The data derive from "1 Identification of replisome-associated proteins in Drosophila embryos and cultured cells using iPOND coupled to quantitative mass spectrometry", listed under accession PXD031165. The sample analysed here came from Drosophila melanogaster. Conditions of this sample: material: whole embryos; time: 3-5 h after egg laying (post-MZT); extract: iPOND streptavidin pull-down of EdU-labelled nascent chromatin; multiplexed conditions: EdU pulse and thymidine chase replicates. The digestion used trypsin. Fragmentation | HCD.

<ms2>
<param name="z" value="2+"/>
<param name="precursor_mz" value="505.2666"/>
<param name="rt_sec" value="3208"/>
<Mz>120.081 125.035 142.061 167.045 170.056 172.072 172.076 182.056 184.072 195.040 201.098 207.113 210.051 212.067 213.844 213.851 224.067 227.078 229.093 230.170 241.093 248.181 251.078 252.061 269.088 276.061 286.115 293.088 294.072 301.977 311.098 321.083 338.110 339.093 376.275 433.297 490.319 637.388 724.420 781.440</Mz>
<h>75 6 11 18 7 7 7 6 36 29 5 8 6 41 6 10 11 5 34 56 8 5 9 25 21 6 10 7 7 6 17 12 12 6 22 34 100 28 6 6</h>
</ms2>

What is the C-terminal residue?
Lysine, i.e. K.

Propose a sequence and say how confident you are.
NNGSFGGK[+229.1629] (confidence 0.99)

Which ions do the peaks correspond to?
- immonium F, 120.081
- internal NG, 172.072
- a2, 201.098
- b2-NH3, 212.067
- b2, 229.093
- cleaved tag, 230.170
- b3-NH3, 269.088
- b3, 286.115
- y1, 376.275
- y2, 433.297
- y3, 490.319
- y4, 637.388
- y5, 724.420
- y6, 781.440

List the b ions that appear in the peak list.
b2 and b3.